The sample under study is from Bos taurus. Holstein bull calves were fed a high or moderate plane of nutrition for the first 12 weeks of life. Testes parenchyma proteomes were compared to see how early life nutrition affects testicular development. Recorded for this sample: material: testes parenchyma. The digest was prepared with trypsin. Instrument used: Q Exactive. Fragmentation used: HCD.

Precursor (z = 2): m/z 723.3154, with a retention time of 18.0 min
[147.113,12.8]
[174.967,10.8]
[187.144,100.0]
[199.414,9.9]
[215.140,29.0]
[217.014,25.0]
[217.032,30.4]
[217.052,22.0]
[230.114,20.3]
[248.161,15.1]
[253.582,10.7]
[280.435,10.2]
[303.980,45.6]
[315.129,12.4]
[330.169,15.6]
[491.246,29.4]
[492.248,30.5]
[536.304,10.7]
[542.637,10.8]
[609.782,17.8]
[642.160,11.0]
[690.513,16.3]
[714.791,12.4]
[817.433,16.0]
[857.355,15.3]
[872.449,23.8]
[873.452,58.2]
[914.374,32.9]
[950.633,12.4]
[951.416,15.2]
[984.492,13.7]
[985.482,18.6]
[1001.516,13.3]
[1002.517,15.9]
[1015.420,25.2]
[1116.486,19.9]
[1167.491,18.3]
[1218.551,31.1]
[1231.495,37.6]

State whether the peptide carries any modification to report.
Yes, it bears carbamidomethylation on C7 and oxidation on M8.

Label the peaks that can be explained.
ion	m/z
y1+ +K	147.113
y2+ +T	248.161
y7+	857.355
y8+ +G	914.374
y9+ +T	1015.420
y11+ +DT	1231.495
b2+ +TL	215.140
b3+ +D	330.169
y9-CH4SO+	951.416
y11-CH4SO+	1167.491
a2+	187.144

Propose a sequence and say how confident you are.
TLDTTGC[Carbamidomethyl]M[Oxidation]SSQTK
Assignment confidence: 99%

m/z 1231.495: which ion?
The annotation at m/z 1231.495 is y11+, which stands for the last 11 residues (DTTGCMSSQTK), charge 1+.

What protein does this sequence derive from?
Carnitine O-palmitoyltransferase 1, muscle isoform (CPT1A, A0A3Q1M507), residues 90 to 102.

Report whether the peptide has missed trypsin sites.
Zero missed sites.